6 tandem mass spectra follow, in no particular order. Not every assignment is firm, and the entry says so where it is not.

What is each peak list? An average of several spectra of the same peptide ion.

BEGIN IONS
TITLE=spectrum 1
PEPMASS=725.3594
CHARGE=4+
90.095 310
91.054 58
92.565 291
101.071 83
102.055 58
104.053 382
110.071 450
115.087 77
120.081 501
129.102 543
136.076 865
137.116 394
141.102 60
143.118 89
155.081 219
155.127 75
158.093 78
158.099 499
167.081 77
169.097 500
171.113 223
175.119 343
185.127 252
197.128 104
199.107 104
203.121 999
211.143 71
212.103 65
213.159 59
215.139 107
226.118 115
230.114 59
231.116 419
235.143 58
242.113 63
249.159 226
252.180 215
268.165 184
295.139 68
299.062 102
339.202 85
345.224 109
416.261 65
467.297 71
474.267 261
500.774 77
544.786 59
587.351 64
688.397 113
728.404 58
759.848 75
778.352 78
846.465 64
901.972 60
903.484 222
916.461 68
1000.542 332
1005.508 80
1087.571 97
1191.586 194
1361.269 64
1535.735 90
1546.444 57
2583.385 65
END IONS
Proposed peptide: MVLETGEHPGALKDMVCSPGGTTIEAVR (0.90)
Fragment assignments: 203.121 [a2] | 110.071 [H immonium] | 231.116 [b2] | 104.053 [M immonium] | 175.119 [y1] | 1000.542 [y10] | 474.267 [y4] | 903.484 [y9] | 226.118 [internal-PGA] | 688.397 [y6] | 345.224 [y3] | 1087.571 [y11] | 339.202 [internal-PGAL] | 158.093 [y1-NH3] | 500.774 [y10++] | 759.848 [y15-NH3++] | 467.297 [internal-PGALK] | 212.103 [internal-PGG] | 846.465 [y8] | 587.351 [y5] | 242.113 [internal-SPG] | 102.055 [E immonium]

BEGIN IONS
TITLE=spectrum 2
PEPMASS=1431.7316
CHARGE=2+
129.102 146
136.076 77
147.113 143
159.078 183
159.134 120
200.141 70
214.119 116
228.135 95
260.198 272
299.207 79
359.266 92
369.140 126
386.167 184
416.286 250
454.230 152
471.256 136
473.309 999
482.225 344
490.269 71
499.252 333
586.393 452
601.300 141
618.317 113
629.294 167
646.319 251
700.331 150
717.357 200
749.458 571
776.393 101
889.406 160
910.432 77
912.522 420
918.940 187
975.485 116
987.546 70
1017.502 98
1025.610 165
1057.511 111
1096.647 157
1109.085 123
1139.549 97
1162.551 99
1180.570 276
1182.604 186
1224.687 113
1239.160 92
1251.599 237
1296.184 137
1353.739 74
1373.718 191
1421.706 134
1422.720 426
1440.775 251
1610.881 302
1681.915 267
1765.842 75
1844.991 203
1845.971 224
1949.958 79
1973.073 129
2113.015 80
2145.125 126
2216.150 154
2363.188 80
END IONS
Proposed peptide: N[Deamidated]GVNLFAGDKYAGLSEQ[Deamidated]ALYYIGGVIK (0.90); alternatively NGVN[Deamidated]LFAGDKYAGLSEQ[Deamidated]ALYYIGGVIK (0.10)
The doubt is over which residue is modified.
Fragment assignments under the best match: 473.309 [y5] | 749.458 [y7] | 586.393 [y6] | 1422.720 [precursor-H2O++] | 912.522 [y8] | 482.225 [b5-NH3] | 499.252 [b5] | 1180.570 [b11] | 260.198 [y2] | 646.319 [b6] | 416.286 [y4] | 1251.599 [b12] | 1845.971 [y17] | 717.357 [b7] | 1182.604 [y22++] | 386.167 [b4] | 629.294 [b6-NH3] | 1025.610 [y9] | 889.406 [b9] | 1096.647 [y10] | 700.331 [b7-NH3] | 129.102 [y1-H2O] | 147.113 [y1] | 1296.184 [y24++] | 471.256 [a5] | 1421.706 [b14] | 369.140 [b4-NH3] | 1109.085 [y21++] | 214.119 [internal-VN] | 618.317 [a6] | 1057.511 [b20++] | 1162.551 [b11-H2O] | 1017.502 [b10] | 228.135 [internal-NL] | 359.266 [y3] | 1239.160 [y23++] | 910.432 [b18-H2O++] | 136.076 [Y immonium] | 200.141 [internal-NL-CO] | 987.546 [y18++]

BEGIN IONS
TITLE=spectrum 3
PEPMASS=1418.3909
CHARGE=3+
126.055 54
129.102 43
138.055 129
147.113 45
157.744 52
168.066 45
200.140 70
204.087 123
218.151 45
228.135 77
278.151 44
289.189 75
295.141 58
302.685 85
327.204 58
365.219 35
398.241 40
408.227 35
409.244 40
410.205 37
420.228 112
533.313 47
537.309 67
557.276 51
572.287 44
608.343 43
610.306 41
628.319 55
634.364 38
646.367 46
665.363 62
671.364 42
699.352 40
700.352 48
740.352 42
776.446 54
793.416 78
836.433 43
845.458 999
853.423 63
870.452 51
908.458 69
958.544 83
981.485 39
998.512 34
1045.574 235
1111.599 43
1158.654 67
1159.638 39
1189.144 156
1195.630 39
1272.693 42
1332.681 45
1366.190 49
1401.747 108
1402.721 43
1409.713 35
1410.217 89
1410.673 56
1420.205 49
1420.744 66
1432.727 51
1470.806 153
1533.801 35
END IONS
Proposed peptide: NLVN[Deamidated]M[Oxidation]QGLQLTGYPATGTPPTIQQGANPTNISIPNTLMAAK (0.85)
Fragment assignments: 845.458 [y8] | 1045.574 [y10] | 1189.144 [y23++] | 1470.806 [y14] | 420.228 [y4] | 958.544 [y9] | 228.135 [b2] | 289.189 [y3] | 200.140 [a2] | 537.309 [internal-PPTIQ] | 1158.654 [y11] | 665.363 [internal-PPTIQQ] | 327.204 [b3] | 628.319 [internal-PNTLMA] | 557.276 [internal-PNTLM] | 533.313 [y5] | 218.151 [y2] | 147.113 [y1] | 129.102 [y1-H2O] | 1272.693 [y12] | 409.244 [internal-PPTI] | 1159.638 [y11 M+1] | 634.364 [y6]

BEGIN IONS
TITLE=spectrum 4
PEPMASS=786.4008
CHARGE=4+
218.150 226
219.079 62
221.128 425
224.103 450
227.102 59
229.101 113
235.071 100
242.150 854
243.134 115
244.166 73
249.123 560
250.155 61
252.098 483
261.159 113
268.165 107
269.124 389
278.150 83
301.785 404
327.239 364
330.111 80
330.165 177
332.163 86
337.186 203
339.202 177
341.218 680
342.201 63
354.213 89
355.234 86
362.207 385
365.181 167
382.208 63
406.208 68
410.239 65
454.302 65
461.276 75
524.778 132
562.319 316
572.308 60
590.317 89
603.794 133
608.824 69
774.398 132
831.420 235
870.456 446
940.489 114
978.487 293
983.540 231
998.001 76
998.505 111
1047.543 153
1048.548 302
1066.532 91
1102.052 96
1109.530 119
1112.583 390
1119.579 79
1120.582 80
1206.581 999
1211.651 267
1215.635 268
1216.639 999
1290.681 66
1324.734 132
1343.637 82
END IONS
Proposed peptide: NGPLQAM[Oxidation]LVAHDGPVLGLHPMFGPDSGSLAK (0.90)
Fragment assignments: 1206.581 [y12] | 252.098 [b3-NH3] | 269.124 [b3] | 562.319 [y6] | 978.487 [y10] | 831.420 [y9] | 218.150 [y2] | 339.202 [internal-PLQ] | 365.181 [b4-NH3] | 603.794 [y12++] | 774.398 [y8] | 1109.530 [y11] | 940.489 [b9] | 998.505 [y20++ M+1] | 268.165 [internal-GPL] | 1102.052 [y22++] | 1066.532 [y21++] | 354.213 [a4] | 332.163 [internal-AM[Oxidation]L] | 1343.637 [y13] | 998.001 [y20++] | 410.239 [internal-PLQA] | 382.208 [b4]

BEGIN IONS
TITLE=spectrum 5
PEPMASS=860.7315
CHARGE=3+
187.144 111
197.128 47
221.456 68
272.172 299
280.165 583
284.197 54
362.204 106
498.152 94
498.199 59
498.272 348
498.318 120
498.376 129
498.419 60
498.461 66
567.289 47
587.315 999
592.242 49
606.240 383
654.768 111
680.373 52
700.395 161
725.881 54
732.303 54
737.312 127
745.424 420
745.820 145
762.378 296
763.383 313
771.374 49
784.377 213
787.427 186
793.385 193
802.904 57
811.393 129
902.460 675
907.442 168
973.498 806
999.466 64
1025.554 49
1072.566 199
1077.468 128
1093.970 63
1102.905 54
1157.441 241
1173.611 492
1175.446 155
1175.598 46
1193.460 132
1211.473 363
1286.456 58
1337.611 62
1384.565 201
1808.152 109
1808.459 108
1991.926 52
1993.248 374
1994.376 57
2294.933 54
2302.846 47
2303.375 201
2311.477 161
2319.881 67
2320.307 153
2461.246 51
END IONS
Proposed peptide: MSQTVH[Phospho]FQGN[Deamidated]PVTVAN[Deamidated]SIPQAGSK (0.90)
Fragment assignments: 587.315 [y6] | 973.498 [y10] | 902.460 [y9] | 1173.611 [y12] | 606.240 [b10++] | 1211.473 [b10] | 762.378 [y16-H2O++] | 1072.566 [y11] | 787.427 [y8] | 700.395 [y7] | 745.820 [b13-H2O++] | 1193.460 [b10-H2O] | 654.768 [b11++] | 362.204 [y4] | 197.128 [internal-PV]

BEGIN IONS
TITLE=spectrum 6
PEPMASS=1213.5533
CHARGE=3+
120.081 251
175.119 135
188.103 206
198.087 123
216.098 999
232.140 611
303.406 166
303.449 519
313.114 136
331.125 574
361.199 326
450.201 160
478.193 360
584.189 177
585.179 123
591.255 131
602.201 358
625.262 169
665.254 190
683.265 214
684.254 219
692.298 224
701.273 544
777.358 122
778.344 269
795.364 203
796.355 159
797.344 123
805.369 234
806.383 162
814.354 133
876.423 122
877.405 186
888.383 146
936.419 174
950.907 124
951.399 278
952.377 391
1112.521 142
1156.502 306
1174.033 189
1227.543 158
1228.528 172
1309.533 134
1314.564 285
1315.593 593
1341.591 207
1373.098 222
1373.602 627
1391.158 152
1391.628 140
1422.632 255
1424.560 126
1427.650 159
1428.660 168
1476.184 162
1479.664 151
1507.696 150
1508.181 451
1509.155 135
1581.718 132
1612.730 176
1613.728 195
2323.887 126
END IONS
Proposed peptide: NTDFFGLVDGLNFAVQYQGKNGSVDGEGM[Oxidation]TNN[Deamidated]GR (0.60); alternatively NTDFFGLVDGLNFAVQYQGKN[Deamidated]GSVDGEGM[Oxidation]TNNGR (0.30)
The doubt is over which residue is modified.
Fragment assignments under the best match: 216.098 [b2] | 1373.602 [y26++ M+1] | 232.140 [y2] | 1315.593 [y25++] | 331.125 [b3] | 1508.181 [y29++ M+1] | 952.377 [y9] | 478.193 [b4] | 951.399 [y18++ M+1] | 778.344 [b7-NH3] | 1422.632 [y27++] | 120.081 [F immonium] | 1373.098 [y26++] | 188.103 [a2] | 795.364 [b7] | 665.254 [b6-NH3] | 877.405 [b8-NH3] | 625.262 [b5] | 1428.660 [b27-NH3++] | 450.201 [a4] | 796.355 [b7 M+1] | 1507.696 [y29++] | 888.383 [y9-CH4SO] | 313.114 [b3-H2O] | 175.119 [y1] | 1424.560 [y14] | 950.907 [y18++] | 198.087 [b2-H2O] | 777.358 [b7-H2O] | 876.423 [b8-H2O]

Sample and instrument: The sample derives from Escherichia coli. Peptide fragmentation: HCD.